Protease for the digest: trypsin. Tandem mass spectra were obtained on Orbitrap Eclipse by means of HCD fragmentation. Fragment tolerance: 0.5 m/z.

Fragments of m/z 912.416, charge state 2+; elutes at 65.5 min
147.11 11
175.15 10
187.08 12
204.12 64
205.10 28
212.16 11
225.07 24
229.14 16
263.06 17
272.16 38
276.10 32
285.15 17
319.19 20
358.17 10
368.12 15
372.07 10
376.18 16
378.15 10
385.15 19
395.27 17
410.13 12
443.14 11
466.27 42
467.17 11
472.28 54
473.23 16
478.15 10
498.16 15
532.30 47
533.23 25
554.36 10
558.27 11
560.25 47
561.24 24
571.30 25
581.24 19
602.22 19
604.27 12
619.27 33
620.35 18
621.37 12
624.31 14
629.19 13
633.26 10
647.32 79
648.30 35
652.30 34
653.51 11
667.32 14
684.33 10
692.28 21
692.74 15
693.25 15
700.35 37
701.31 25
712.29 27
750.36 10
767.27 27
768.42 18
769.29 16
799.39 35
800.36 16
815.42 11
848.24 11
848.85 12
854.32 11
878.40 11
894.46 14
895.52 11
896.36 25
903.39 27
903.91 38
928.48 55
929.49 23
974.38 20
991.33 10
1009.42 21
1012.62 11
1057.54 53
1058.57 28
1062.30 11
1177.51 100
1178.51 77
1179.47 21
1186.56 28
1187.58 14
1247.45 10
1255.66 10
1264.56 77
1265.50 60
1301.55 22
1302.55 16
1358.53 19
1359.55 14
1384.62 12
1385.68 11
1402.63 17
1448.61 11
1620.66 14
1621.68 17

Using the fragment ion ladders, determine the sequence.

With m/z 912.416 and charge 2+, the precursor has a neutral mass of 1822.817 Da.

y ladder, starting at 19.018 for water plus a proton, read from the C-terminus:
y1 147.11: +128.09 = K/Q
y2 204.12: +57.01 = G
y3 319.19: +115.07 = D
y4 466.27: +147.08 = F
y5 581.24: +114.97 = D
y6 652.30: +71.06 = A
y7 767.27: +114.97 = D
y8 896.36: +129.09 = E
y9 1009.42: +113.06 = L/I
y11 1177.51: +168.09 = a gap that may be A + P (this step gives no order)
y12 1264.56: +87.05 = S
Whole peptide (MH+) minus the last y ion: 559.26 = a stretch of undetermined residues

Stepping through the b ions from the N-terminus, beginning from a proton (1.007):
b2 205.10: +204.09 = a gap that may be C + T, or F + G, or G + M(+15.99) (this step gives no order)
b3 276.10: +71.00 = A
b5 560.25: +284.15 = a gap that may be F + H, or H + M(+15.99), or K/Q + R (this step gives no order)
b6 647.32: +87.07 = S
b8 815.42: +168.10 = a gap that may be A + P (this step gives no order)
b9 928.48: +113.06 = L/I
b10 1057.54: +129.06 = E
b ion 1358.53: +300.99 = a gap that may be D + W (this step gives no order)
b ion 1620.66: +262.13 = a gap that may be D + F, or D + M(+15.99), or M + M, or V + Y (this step gives no order)
What is left from the last b ion to MH+ less water: 185.15 = a gap that may be A + N, or G + K/Q (this step gives no order)

Reading, N- to C-terminus: <gap 204.09>A<gap 284.15>S<gap 168.10>LEDADFDG(K/Q) (unresolved stretches are given as masses). I and L are not distinguished.

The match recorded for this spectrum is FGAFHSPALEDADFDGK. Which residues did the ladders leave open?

FG accounts for the 204.09 gap (calc. 204.090).
FH accounts for the 284.15 gap (calc. 284.127).
PA accounts for the 168.10 gap (calc. 168.090).
Peptide mass: 1822.816 Da (calculated).

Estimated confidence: confident
Identified fragments: 147.11 (y1) | 187.08 (b2-H2O or y2-NH3) | 204.12 (y2) | 205.10 (b2) | 276.10 (b3) | 319.19 (y3) | 395.27 (a4) | 466.27 (y4) | 467.17 (y4 isotope) | 532.30 (a5) | 560.25 (b5) | 561.24 (b5 isotope) | 581.24 (y5) | 619.27 (a6) | 629.19 (b6-H2O) | 647.32 (b6) | 648.30 (b6 isotope) | 652.30 (y6) | 767.27 (y7) | 815.42 (b8) | 896.36 (y8) | 903.39 (p-H2O++) | 928.48 (b9) | 929.49 (b9 isotope) | 1009.42 (y9) | 1057.54 (b10) | 1058.57 (b10 isotope) | 1177.51 (y11) | 1178.51 (y11 isotope) | 1264.56 (y12) | 1265.50 (y12 isotope) | 1358.53 (b13) | 1359.55 (b13 isotope) | 1384.62 (y13-NH3) | 1385.68 (y13-NH3 isotope) | 1620.66 (b15) | 1621.68 (b15 isotope)